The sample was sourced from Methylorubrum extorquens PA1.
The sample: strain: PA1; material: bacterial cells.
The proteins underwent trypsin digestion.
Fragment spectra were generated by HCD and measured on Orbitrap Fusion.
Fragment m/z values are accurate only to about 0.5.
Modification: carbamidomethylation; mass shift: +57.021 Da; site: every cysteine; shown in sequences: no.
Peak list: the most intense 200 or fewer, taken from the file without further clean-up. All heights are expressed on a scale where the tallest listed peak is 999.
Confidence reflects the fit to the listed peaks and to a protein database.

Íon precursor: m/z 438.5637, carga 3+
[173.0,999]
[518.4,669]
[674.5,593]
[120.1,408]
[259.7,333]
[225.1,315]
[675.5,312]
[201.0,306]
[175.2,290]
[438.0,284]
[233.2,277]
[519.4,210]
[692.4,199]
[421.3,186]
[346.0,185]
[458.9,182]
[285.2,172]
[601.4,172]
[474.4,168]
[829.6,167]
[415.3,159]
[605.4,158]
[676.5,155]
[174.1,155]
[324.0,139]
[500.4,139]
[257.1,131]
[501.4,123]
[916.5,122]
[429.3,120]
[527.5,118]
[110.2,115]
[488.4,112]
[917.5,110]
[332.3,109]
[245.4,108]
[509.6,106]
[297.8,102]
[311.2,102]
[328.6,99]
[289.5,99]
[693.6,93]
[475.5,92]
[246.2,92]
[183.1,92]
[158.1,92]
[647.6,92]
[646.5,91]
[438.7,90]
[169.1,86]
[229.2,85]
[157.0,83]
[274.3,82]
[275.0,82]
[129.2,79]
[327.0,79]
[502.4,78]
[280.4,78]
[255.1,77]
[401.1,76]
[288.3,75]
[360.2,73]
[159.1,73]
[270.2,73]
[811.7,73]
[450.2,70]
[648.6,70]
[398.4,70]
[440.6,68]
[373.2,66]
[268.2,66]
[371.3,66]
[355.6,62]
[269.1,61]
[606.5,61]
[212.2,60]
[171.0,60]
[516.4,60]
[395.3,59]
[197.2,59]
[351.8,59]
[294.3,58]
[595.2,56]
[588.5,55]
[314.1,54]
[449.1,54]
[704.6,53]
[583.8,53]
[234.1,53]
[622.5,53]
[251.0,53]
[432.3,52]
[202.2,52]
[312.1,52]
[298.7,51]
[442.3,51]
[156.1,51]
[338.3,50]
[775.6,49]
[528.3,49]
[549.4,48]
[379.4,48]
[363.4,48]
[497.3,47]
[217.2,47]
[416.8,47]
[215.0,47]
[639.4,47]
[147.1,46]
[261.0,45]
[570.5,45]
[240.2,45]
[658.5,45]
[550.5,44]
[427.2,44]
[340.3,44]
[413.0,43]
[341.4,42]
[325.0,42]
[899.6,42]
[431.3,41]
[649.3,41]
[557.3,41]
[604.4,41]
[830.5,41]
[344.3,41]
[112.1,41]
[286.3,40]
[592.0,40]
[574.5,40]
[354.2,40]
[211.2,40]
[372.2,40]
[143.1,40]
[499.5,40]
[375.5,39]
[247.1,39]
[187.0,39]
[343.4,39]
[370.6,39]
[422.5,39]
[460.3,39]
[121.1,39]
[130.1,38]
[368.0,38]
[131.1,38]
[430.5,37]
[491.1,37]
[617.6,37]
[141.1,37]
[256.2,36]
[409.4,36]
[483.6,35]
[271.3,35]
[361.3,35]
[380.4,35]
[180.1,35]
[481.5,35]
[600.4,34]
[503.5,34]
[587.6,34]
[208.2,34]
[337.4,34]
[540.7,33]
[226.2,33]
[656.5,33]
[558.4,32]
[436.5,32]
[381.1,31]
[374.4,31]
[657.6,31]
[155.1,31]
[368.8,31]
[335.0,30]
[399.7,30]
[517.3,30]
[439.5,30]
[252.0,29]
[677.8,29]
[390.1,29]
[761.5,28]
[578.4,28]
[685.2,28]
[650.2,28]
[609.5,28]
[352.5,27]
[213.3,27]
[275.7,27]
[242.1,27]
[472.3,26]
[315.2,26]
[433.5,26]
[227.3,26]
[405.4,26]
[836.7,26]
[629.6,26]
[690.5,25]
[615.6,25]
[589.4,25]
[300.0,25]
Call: LFHSHSSPFVR
Probability correct: 0.99
Modifications: none; Elemental formula: C61H88N18O15; Explained intensity: 24%; Bond coverage: 9 of 10; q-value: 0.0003
Fragment matches: 110.2 Imm-H | 120.1 Imm-F | 175.2 y1 | 233.2 a2 | 259.7 y4 2+ | 274.3 y2 | 415.3 y7 2+ | 421.3 y3 | 458.9 y8 2+ | 500.4 y4-H2O | 518.4 y4 | 519.4 y4 isotope | 527.5 y9 2+ | 605.4 y5 | 606.5 y5 isotope | 692.4 y6 | 829.6 y7 | 830.5 y7 isotope | 916.5 y8